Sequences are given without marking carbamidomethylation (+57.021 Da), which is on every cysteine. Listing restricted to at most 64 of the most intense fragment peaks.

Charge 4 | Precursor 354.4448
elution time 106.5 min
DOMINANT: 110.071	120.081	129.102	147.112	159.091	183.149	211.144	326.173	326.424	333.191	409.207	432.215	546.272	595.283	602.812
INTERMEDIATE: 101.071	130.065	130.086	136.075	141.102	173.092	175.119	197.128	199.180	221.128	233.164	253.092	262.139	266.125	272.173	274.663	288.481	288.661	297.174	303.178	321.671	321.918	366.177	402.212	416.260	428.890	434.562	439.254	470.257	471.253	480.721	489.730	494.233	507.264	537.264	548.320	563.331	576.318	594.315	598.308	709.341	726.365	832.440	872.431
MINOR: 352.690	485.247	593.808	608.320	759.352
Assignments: 147.112: y1, 333.191: y2, 598.308: y5, 726.365: y6, 432.215: y7^2, 288.481: y7^3, 489.730: y8^2, 546.272: y9^2, 602.812: y10^2, 402.212: y10^3, 434.562: y11^3, 326.173: y11^4, 211.144: b2, 129.102: y1-H2O, 130.086: y1-NH3, 709.341: y6-NH3, 480.721: y8-H2O^2, 537.264: y9-H2O^2, 593.808: y10-H2O^2, 183.149: a2, 253.092: int(DH), 266.125: int(HQ), 366.177: int(LDH), 439.254: int(PLLD), 494.233: int(LDHQ), 101.071: immonium Q, 110.071: immonium H, 159.091: immonium W, 326.424: y11^4+i
Match: LPLLDHQGAHWK
Conf.: 99%
Mods: none; Theoretical neutral mass: 1413.7517 Da; Precursor neutral mass: 1413.750 Da

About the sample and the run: Species sampled: Homo sapiens. Conditions of this sample: material: cell line; strain: 59M. Peptides were generated by digestion with trypsin. Tandem mass spectra were obtained by HCD.